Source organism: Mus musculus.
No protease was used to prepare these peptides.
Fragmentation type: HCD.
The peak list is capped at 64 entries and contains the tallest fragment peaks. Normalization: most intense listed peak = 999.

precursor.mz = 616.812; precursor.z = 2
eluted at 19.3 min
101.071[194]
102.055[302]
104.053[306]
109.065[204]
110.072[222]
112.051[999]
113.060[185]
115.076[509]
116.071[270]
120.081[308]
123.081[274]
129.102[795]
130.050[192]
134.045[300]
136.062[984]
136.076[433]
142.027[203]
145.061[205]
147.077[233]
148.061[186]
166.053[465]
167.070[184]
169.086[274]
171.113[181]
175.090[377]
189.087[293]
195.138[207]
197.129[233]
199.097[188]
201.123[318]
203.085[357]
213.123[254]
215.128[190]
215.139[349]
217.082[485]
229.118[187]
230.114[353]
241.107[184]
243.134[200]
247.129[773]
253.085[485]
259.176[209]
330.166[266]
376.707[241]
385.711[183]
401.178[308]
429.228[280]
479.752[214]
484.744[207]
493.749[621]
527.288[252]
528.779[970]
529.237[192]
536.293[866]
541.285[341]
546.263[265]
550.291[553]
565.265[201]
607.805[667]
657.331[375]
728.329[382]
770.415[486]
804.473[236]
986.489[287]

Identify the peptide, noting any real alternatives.
ERDQKLSELD (99%)

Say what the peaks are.
134.045: y1 | 247.129: y2 | 401.178: b3 | 529.237: b4 | 657.331: b5 | 770.415: b6 | 385.711: b6²⁺ | 429.228: b7²⁺ | 986.489: b8 | 493.749: b8²⁺ | 550.291: b9²⁺ | 229.118: y2-H2O | 376.707: b6-H2O²⁺ | 484.744: b8-H2O²⁺ | 541.285: b9-H2O²⁺ | 102.055: a1 | 607.805: p-H2O²⁺ | 330.166: LSE internal | 101.071: imm Q